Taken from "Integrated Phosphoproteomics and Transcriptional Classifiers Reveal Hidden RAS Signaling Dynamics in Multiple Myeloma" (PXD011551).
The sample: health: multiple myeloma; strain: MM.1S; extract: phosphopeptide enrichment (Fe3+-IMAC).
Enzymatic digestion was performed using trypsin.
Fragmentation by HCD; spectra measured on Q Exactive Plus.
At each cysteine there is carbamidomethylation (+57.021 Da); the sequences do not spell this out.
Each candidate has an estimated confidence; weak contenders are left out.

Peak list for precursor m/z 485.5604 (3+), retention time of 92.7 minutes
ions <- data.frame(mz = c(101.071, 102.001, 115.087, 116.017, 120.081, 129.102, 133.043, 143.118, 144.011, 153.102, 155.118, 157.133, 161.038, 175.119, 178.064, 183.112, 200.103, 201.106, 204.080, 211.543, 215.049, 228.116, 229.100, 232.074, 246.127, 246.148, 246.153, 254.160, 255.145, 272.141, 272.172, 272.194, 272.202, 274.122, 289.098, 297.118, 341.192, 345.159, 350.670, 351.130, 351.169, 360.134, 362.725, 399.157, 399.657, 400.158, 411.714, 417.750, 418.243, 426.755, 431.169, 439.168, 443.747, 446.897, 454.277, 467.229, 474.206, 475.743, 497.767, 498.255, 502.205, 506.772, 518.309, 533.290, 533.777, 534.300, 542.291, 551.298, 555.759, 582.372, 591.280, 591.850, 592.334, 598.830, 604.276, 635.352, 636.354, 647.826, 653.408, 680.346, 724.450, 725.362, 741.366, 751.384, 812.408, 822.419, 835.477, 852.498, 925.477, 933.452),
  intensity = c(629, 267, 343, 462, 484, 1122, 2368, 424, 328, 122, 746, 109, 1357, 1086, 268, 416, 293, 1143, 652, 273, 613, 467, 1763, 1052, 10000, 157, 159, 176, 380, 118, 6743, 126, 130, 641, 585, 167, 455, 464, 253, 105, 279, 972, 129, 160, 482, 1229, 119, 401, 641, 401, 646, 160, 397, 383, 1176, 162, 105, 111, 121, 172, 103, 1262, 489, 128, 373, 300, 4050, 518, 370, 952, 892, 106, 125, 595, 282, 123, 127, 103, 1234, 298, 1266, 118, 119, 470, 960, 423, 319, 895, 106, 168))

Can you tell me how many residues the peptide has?
Residue count: 12.

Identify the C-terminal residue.
It is arginine (R).

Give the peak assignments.
y1 (175.119), y2 (272.172), y3 (439.168), y5 (680.346), y6 (751.384), y7 (822.419), y7(2+) (411.714), y8(2+) (475.743), y9(2+) (555.759), y10(2+) (591.280), y11(2+) (647.826), b2 (274.122), b3 (345.159), y2-H2O (254.160), y2-NH3 (255.145), y3-H3PO4 (341.192), y4-H3PO4 (454.277), y5-H3PO4 (582.372), y6-H3PO4 (653.408), y7-H3PO4 (724.450), y7-H3PO4(2+) (362.725), y8-H3PO4 (852.498), y8-NH3 (933.452), y8-H3PO4(2+) (426.755), y8-NH3(2+) (467.229), y9-H3PO4(2+) (506.772), y10-H3PO4(2+) (542.291), y11-H3PO4(2+) (598.830), a1 (133.043), a2 (246.127), QA internal (200.103), AC-CO internal (204.080), AC internal (232.074), CQ internal (289.098), ACQ internal (360.134), ACQA internal (431.169), imm. Q (101.071)

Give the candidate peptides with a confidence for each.
CIACQAAKLS(+79.97)PR
Est. probability: 0.99

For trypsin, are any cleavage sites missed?
Total missed: 1 (after K8).

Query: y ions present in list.
y1, y2, y3, y5, y6, y7, y8, y9, y10 and y11.